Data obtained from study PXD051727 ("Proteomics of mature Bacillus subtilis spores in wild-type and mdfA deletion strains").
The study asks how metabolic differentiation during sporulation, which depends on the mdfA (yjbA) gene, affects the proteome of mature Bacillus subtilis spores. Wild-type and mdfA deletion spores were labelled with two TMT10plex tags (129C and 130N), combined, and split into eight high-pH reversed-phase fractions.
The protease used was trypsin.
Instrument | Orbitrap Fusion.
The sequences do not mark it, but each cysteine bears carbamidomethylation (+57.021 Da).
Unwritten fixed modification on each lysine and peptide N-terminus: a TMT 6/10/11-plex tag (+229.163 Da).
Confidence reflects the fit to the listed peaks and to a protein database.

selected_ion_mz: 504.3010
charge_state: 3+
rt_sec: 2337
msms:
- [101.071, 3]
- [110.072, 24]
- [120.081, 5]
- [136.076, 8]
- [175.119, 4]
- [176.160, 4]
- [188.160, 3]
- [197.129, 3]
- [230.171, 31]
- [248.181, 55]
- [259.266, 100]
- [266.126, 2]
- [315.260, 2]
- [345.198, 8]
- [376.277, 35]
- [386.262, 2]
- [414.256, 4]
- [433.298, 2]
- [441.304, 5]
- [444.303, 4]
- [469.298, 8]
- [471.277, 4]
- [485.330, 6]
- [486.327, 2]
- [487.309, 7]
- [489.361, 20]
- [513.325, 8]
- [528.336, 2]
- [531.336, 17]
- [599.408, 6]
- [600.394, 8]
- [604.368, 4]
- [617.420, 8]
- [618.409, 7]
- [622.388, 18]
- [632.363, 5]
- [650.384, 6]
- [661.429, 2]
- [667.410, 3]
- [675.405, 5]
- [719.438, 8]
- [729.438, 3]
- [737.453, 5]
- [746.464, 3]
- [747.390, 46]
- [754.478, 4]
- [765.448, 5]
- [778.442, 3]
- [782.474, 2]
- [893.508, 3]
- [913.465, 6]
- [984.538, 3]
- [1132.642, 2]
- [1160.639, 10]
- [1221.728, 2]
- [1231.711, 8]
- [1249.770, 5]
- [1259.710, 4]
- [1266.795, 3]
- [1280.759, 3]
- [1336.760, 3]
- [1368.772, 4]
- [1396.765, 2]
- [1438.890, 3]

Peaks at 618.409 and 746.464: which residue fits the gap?
Gap 128.055: glutamine (Q), residue mass 128.059.

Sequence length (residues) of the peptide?
Number of residues: 9.

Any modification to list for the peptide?
No, there is none to report.

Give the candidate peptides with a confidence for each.
TLSPHQLEK
Chance of being right: 90%

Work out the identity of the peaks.
ion	m/z
Q immonium	101.071
H immonium	110.072
cleaved tag	230.171
y1	376.277
b2	444.303
y2-H2O	487.309
b3-H2O	513.325
b3	531.336
y3-H2O	600.394
y3	618.409
y4-NH3	729.438
a5	737.453
y4	746.464
b5	765.448
b6	893.508